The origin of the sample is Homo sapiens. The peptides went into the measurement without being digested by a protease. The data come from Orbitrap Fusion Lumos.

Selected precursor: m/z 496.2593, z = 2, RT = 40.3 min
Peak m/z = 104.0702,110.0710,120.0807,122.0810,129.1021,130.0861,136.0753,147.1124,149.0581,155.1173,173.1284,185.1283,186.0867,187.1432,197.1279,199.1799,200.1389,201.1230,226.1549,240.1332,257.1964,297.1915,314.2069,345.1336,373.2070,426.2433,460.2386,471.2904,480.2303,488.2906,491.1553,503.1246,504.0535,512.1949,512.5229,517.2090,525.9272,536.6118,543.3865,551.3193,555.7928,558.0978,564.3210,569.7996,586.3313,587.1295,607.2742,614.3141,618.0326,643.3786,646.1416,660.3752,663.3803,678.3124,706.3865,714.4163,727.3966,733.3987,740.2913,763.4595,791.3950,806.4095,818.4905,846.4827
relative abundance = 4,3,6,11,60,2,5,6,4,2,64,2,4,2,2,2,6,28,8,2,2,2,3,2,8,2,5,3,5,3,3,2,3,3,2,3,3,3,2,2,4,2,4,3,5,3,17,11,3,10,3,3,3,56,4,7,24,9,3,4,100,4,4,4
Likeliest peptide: SLLAM(+15.99)SPEK (confidence 0.99)
Modifications: oxidation on M5; Elemental formula: C42H74N10O15S; Theoretical neutral mass: 990.5056 Da; Precursor error: -1.5 ppm; Intensity explained: 67%; Protein: Unconventional myosin-VIIb (MYO7B, Q6PIF6); Residues: 1577-1585; Protein's organism: Homo sapiens; Precursor neutral mass: 990.504 Da
Fragment matches:
| m/z | ion |
|---|---|
| 147.1124 | y1 |
| 373.2070 | y3 |
| 460.2386 | y4 |
| 607.2742 | y5 |
| 678.3124 | y6 |
| 791.3950 | y7 |
| 201.1230 | b2 |
| 314.2069 | b3 |
| 129.1021 | y1-H2O |
| 130.0861 | y1-NH3 |
| 614.3141 | y6-CH4SO |
| 727.3966 | y7-CH4SO |
| 173.1284 | a2 |
| 185.1283 | internal LA |
Further peaks fit a co-eluting peptide: RIATGSFLK, charge 2, m/z 496.80; its peaks: y5 551.3193, b6 586.3313, b7 733.3987, b8 846.4827